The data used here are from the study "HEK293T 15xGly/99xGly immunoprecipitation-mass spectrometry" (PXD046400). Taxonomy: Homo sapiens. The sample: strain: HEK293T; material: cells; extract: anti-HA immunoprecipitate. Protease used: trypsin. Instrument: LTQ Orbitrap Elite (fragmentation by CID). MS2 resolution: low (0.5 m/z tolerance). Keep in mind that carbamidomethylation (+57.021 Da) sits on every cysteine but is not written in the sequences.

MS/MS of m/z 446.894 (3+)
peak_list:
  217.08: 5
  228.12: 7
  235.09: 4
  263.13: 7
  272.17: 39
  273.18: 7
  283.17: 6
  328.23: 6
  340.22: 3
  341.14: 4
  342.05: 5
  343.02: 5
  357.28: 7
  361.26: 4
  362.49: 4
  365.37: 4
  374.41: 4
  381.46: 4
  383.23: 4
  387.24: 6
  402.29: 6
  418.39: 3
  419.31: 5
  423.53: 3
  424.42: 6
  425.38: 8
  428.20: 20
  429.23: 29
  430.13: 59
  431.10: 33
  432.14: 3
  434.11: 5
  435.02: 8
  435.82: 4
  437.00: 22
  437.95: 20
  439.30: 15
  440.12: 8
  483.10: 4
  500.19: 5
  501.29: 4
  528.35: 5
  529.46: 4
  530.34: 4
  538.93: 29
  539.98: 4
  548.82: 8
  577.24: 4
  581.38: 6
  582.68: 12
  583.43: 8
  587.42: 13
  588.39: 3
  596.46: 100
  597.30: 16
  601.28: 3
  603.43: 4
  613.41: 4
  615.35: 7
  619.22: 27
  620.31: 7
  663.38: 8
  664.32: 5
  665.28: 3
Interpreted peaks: [(357.28, "y3 +PIK"), (528.35, "y5 +GN"), (615.35, "y6 +S"), (538.93, "y10²⁺"), (596.46, "y11²⁺ +D"), (263.13, "b2 +FD"), (577.24, "b5 +GKE"), (435.02, "b8²⁺ +FSG"), (587.42, "y11-H2O²⁺"), (430.13, "b4-H2O")]
Possible identities:
1. FDGKEFSGNPIK - 99%
Bonds covered: 7 of 11
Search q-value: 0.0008
Protein: RNA-binding protein FUS (FUS, P35637)
Residues: 354-365
Measured neutral mass: 1337.660 Da
Cleavage: one end was not made by the enzyme